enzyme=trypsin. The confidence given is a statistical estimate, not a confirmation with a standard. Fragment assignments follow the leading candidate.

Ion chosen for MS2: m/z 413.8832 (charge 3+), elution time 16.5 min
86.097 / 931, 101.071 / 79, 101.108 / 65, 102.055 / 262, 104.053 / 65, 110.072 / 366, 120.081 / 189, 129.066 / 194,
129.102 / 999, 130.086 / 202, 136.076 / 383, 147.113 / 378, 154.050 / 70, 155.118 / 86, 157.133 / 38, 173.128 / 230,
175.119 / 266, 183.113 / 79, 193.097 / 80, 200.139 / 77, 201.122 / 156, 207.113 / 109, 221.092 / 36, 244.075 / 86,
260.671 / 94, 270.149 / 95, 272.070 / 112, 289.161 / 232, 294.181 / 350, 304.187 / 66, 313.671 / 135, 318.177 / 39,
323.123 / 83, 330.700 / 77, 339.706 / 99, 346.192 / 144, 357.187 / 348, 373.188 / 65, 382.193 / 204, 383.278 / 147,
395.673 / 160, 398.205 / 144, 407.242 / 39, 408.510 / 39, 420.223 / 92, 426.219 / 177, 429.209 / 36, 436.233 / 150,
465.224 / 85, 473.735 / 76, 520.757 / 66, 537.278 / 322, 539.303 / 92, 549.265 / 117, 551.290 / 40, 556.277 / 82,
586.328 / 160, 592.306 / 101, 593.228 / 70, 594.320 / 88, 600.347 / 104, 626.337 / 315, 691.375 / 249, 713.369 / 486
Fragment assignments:
y1 147.113
y2 294.181
y5 594.320
y6 691.375
y6++ 346.192
y9++ 520.757
y10++ 556.277
b2 200.139
b4 420.223
b5 549.265
b9++ 473.735
y1-H2O 129.102
y1-NH3 130.086
b2-NH3 183.113
b3-H2O++ 120.081
b9-NH3++ 465.224
a1 101.108
int(PGKD) 398.205
Imm-E 102.055
Imm-Y 136.076
Match: KAGYEPGKDFK (0.99)
Mods: none | Formula: C57H86N14O17 | Calculated mass: 1238.6295 Da | Mass error: -1.4 ppm | Bonds covered: 7 of 10 | Observed mass: 1238.628 Da